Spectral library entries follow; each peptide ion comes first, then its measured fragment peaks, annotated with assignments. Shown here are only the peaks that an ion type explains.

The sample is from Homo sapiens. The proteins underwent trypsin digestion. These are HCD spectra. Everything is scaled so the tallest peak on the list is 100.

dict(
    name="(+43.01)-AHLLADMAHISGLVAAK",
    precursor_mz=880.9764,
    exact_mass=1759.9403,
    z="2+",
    mz_values=[147.113, 209.103, 218.149, 224.114, 252.108, 289.186, 322.187, 337.195, 365.192, 478.279, 549.315, 621.804, 630.812, 645.392, 664.343, 687.355, 736.881, 758.474, 772.400, 823.952, 866.424, 895.530, 966.565, 1097.605, 1116.567, 1212.638, 1283.675, 1396.756, 1509.834],
    intensity_values=[13, 13, 10, 10, 100, 18, 11, 8, 72, 33, 15, 11, 12, 23, 21, 15, 9, 10, 9, 25, 9, 16, 15, 15, 10, 31, 51, 48, 17],
    annotation=["y1", "int. AH", "y2", "a2", "b2", "y3", "int. AHI", "a3", "b3", "b4", "b5", "b12-H2O++", "b12++", "y7", "b6", "b13++", "b14++", "y8", "b15++", "y16++", "b8", "y9", "y10", "y11", "b10", "y12", "y13", "y14", "y15"]
)
Match probability: 0.99